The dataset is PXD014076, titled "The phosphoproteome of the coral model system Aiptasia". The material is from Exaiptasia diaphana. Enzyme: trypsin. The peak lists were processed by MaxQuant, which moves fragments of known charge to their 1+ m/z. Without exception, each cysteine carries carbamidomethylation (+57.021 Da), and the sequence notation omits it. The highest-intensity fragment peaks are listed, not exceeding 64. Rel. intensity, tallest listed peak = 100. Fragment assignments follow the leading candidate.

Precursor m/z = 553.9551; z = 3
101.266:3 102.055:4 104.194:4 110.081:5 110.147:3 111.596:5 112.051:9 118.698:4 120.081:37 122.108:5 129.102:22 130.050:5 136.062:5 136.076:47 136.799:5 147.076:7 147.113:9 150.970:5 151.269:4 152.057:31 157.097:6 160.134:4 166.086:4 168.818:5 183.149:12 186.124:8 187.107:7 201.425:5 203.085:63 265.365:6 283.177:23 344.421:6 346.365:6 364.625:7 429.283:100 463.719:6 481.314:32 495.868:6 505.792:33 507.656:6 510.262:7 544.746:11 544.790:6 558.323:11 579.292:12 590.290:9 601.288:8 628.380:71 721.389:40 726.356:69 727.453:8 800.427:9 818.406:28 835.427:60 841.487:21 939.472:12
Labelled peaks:
147.11 y1 +K
429.28 y4 +PGK
558.32 y5 +E
721.39 y6 +Y
835.43 y7 +N
579.29 b5
726.36 b6 +F
939.47 b8 +VN
129.10 y1-H2O
818.41 y7-NH3
481.31 b5-H3PO4
628.38 b6-H3PO4
727.45 b7-H3PO4
841.49 b8-H3PO4
186.12 internal GK
283.18 internal PGK
102.06 E immonium
120.08 F immonium
136.08 Y immonium
Interpretation: KVS(ph)LAFVNYEPGKK - very strong
Mods: phosphorylation on S3; Molecular formula: C74H119N18O23P; Calculated monoisotopic mass: 1658.8433 Da; Error: +0.1 ppm; Explained intensity: 65%; Bonds covered: 7 of 13; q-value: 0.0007; From protein: Protein kinase domain-containing protein (A0A913Y806); Organism: Exaiptasia diaphana; Residues whose order the peaks leave open: K1-A5, P11-K13